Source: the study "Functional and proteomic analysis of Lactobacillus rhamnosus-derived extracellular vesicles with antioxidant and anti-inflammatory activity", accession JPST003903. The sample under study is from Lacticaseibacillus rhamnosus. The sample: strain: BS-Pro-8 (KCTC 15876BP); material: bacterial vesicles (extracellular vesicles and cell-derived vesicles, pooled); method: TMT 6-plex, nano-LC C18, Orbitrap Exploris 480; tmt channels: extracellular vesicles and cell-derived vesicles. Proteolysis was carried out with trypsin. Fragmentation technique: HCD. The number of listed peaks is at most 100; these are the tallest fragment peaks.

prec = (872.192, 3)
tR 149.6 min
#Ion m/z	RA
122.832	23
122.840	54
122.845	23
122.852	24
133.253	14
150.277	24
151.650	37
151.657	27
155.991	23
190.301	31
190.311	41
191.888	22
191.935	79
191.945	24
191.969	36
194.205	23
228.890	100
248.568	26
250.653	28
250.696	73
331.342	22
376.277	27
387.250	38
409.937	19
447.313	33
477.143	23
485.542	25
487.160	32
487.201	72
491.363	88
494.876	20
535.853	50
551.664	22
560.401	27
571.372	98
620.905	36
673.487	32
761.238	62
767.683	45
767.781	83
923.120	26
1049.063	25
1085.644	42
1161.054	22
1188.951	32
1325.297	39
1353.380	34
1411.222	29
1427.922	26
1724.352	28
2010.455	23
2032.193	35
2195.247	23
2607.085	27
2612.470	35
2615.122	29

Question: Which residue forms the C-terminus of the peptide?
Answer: K, that is, lysine.

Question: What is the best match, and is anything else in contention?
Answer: [+229.1629]-K[+229.1629]ADILAAVTSTPDAELIAK[+229.1629]
Certainty: confident, 99%
Could also be: none in contention

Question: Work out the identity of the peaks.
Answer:
376.277,y1
387.250,b3++
447.313,y2
535.853,b6++
560.401,y3
571.372,b7++
620.905,b8++
673.487,y4
1085.644,y8

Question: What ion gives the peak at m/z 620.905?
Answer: The identity of the m/z 620.905 peak is b8++: the first 8 residues (KADILAAV), charge 2+.

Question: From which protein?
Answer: Aminopeptidase (BWR10_02515, A0AAX0K401), residues 705 to 723; the same sequence is also encoded elsewhere (other genes: 1).